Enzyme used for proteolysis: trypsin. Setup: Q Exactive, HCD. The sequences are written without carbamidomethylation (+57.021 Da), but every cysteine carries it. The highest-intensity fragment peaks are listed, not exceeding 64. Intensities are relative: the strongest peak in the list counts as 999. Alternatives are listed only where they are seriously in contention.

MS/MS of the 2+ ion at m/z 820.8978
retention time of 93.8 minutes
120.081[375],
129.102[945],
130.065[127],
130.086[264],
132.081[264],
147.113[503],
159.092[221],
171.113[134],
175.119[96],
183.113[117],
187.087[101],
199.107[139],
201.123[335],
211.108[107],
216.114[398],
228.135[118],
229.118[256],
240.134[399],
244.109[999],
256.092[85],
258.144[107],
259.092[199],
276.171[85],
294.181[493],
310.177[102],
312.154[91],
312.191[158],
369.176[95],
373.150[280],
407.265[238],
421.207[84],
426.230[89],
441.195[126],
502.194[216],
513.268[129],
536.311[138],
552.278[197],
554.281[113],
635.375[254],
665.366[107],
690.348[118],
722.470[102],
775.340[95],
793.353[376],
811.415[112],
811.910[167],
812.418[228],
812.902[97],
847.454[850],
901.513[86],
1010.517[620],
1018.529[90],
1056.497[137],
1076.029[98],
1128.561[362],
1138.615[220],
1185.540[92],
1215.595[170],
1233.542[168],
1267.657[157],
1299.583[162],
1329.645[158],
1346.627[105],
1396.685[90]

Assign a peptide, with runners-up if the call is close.
#1 EVLNEDEFLNQYK	almost certain, 99%

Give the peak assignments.
120.081 immonium F
129.102 y1-H2O
130.086 y1-NH3
147.113 y1
201.123 a2
211.108 b2-H2O
229.118 b2
310.177 y2
421.207 y3-NH3
552.278 y4
665.366 y5
1056.497 y8
1185.540 y9
1299.583 y10
Another precursor seems to contribute: GWEEKYPDVELFK/2 at m/z 820.40, with b2 244.109, y2 294.181, b3 373.150, y3 407.265, b4 502.194, y4 536.311, y5 635.375, b6 793.353, y7 847.454, y8 1010.517, y9 1138.615, b10 1233.542, y10 1267.657, b11 1346.627